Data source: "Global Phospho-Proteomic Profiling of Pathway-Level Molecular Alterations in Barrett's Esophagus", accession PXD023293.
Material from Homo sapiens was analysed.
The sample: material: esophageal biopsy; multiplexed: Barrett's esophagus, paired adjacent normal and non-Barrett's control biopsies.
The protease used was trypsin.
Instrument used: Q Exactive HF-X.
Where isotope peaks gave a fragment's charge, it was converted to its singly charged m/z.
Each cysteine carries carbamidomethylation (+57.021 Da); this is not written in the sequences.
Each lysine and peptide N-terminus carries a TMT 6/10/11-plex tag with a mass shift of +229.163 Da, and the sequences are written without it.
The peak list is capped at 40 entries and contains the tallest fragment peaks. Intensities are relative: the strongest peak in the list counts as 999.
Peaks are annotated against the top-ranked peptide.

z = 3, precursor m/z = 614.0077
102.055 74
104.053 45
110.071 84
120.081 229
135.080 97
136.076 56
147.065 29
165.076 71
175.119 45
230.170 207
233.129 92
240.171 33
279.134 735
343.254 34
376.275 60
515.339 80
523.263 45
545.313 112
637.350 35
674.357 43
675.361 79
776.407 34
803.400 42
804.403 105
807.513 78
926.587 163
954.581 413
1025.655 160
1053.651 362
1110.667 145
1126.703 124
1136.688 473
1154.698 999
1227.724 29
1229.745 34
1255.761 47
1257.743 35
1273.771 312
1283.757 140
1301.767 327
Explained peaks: 279.134 is y2, 807.513 is b3, 954.581 is b4, 1053.651 is b5, 1154.698 is b6, 1301.767 is b7, 1136.688 is b6-H2O, 1283.757 is b7-H2O, 926.587 is a4, 1025.655 is a5, 1126.703 is a6, 1273.771 is a7, 120.081 is imm F, 136.076 is imm Y, 230.170 is whole tag
Peptide matches:
* GKYFVTFPYPY: very strong, 99%
Modifications: only the fixed ones; Calculated monoisotopic mass: 1839.0013 Da; Precursor error: -0.0 ppm; Explained intensity: 76%; Bonds covered: 6 of 10; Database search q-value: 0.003; Species: Homo sapiens; Observed mass: 1839.001 Da; Order not fixed by the main ion series: G1-Y3, P8-Y9, P10-Y11